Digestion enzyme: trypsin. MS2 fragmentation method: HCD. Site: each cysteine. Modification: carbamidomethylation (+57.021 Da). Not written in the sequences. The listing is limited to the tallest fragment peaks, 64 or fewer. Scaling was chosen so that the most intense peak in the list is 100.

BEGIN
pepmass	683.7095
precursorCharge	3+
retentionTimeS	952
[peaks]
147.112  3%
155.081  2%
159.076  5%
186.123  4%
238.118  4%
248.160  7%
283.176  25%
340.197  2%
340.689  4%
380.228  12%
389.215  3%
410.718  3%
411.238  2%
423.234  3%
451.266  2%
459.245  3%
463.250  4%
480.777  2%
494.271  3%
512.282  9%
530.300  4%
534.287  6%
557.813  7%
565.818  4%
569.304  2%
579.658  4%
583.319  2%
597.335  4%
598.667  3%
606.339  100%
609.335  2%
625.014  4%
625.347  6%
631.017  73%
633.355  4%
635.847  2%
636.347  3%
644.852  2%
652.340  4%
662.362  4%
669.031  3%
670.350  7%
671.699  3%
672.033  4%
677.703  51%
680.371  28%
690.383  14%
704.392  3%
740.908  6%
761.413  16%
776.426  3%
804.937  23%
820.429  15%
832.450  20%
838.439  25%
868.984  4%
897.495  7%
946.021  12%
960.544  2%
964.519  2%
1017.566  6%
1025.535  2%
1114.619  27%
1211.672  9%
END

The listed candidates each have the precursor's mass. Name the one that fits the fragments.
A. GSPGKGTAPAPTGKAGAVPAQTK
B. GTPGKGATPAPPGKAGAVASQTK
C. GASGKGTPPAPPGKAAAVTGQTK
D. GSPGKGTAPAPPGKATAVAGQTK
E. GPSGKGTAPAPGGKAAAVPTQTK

B fits best.

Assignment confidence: 99%
Ions assigned: 147.112 y1; 248.160 y2; 463.250 y4; 534.287 y5; 633.355 y6; 704.392 y7; 761.413 y8; 832.450 y9; 960.544 y10; 480.777 y10^2; 1017.566 y11; 1114.619 y12; 557.813 y12^2; 1211.672 y13; 606.339 y13^2; 690.383 y15^2; 740.908 y16^2; 776.426 y17^2; 804.937 y18^2; 868.984 y19^2; 897.495 y20^2; 598.667 y20^3; 946.021 y21^2; 631.017 y21^3; 159.076 b2; 569.304 b7; 670.350 b8; 838.439 b10; 609.335 b14^2; 644.852 b15^2; 597.335 y13-H2O^2; 238.118 b3-H2O; 423.234 b5-H2O; 652.340 b8-H2O; 820.429 b10-H2O; 410.718 b10-H2O^2; 459.245 b11-H2O^2; 635.847 b15-H2O^2; 677.703 prec-H2O^3; 155.081 internal PG; 186.123 internal GK; 283.176 internal PGK; 340.197 internal PGKG; 380.228 internal PPGK; 451.266 internal PPGKA; 512.282 internal PGKGAT; 636.347 b15-H2O^2+i